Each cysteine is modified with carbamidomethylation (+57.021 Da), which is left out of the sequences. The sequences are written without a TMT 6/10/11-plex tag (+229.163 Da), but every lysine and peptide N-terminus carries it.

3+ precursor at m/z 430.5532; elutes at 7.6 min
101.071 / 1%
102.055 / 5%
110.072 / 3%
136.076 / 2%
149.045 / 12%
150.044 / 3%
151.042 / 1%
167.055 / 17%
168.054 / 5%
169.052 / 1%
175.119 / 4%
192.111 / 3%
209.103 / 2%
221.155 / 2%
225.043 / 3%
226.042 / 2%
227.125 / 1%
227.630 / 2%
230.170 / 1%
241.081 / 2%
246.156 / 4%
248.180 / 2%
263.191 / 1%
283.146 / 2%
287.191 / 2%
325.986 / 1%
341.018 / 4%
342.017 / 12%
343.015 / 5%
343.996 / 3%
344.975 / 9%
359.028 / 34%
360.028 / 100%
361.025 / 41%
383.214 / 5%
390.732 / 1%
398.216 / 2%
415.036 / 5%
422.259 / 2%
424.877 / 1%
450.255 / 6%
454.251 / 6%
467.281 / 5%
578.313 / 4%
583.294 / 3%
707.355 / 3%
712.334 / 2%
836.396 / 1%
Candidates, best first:
1. GYQEEAHAR [99%]
Modifications: only the fixed ones
Mass error: +1.1 ppm
Matched intensity: 18%
Bond coverage: 8 of 8
Observed mass: 1288.638 Da
Labelled peaks:
| m/z | ion |
|---|---|
| 101.07 | imm. Q |
| 102.06 | imm. E |
| 110.07 | imm. H |
| 136.08 | imm. Y |
| 175.12 | y1 |
| 192.11 | y3(2+) |
| 227.63 | y4(2+) |
| 230.17 | cleaved tag |
| 246.16 | y2 |
| 283.15 | y5-18(2+) |
| 287.19 | b1 |
| 383.21 | y3 |
| 422.26 | a2 |
| 424.88 | prec-17(3+) |
| 450.26 | b2 |
| 454.25 | y4 |
| 578.31 | b3 |
| 583.29 | y5 |
| 707.36 | b4 |
| 712.33 | y6 |
| 836.40 | b5 |

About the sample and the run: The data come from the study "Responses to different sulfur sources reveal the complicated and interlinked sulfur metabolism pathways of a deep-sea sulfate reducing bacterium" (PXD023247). The material is from Oceanidesulfovibrio marinus. Protease used: trypsin. Spectra were recorded on Q Exactive Plus using HCD fragmentation.